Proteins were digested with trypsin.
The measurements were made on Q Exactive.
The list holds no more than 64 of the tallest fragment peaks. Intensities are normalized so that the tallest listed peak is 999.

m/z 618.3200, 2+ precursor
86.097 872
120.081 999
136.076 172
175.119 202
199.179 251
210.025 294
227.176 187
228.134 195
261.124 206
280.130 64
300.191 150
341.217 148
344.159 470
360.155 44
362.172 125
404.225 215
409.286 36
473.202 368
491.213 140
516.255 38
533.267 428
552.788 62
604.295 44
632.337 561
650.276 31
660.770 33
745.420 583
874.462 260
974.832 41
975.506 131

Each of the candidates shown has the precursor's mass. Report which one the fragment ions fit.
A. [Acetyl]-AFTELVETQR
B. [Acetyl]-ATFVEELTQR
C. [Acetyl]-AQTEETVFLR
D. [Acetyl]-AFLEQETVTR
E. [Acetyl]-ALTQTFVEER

The answer is A, [Acetyl]-AFTELVETQR.

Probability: 0.99
Fragment assignments:
86.10,immonium L/I
120.08,immonium F
175.12,y1
261.12,b2
344.16,b3-H2O
362.17,b3
404.23,y3
473.20,b4-H2O
491.21,b4
533.27,y4
552.79,y9-H2O++
604.30,b5
632.34,y5
745.42,y6
874.46,y7
975.51,y8